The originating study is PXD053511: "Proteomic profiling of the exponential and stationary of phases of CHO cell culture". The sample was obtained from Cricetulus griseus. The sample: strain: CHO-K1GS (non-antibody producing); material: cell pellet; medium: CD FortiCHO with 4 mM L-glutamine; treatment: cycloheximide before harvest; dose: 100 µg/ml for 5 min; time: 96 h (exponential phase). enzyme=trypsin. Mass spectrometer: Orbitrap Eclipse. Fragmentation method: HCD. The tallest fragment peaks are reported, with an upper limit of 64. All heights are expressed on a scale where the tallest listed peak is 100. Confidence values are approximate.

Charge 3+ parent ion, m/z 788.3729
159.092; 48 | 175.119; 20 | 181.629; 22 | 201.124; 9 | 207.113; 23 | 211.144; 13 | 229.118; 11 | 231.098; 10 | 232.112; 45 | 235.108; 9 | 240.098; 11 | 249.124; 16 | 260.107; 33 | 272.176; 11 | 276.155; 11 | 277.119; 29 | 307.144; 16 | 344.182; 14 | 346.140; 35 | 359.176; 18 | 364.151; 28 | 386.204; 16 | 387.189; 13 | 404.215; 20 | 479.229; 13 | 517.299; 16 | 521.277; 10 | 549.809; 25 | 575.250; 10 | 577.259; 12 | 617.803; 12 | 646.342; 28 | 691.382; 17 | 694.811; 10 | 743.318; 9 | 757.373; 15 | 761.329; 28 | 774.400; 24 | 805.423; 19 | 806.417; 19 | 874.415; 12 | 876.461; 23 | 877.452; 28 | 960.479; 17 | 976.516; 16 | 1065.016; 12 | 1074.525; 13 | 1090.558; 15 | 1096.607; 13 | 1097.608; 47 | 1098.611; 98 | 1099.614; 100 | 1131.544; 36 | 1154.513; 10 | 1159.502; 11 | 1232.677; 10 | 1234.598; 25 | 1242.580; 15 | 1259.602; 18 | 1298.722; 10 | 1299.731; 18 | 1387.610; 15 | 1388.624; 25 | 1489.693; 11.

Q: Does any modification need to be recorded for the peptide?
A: Yes, the peptide carries carbamidomethylation on C1.

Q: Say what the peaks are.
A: 159.09 -> W immonium, 232.11 -> a2, 1131.54 -> y9, 260.11 -> b2, 761.33 -> b6, 646.34 -> y5, 774.40 -> y6, 404.22 -> y3, 1259.60 -> y10, 359.18 -> b3, 960.48 -> y7, 517.30 -> y4, 386.20 -> y3-H2O, 757.37 -> y6-NH3, 1242.58 -> y10-NH3, 344.18 -> internal ITE, 387.19 -> y3-NH3, 1074.53 -> y8, 874.42 -> b7, 276.16 -> y2, 1489.69 -> y12, 575.25 -> b5, 743.32 -> b6-H2O

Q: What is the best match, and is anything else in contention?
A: C(+57.02)VVSEWITEQGNWQEIQEK
Probability correct: 0.99
Also possible: -

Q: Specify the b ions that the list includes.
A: b2, b3, b5, b6 and b7.

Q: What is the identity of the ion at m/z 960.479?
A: m/z 960.479 is labelled y7, which refers to the last 7 residues (WQEIQEK), charge 1+.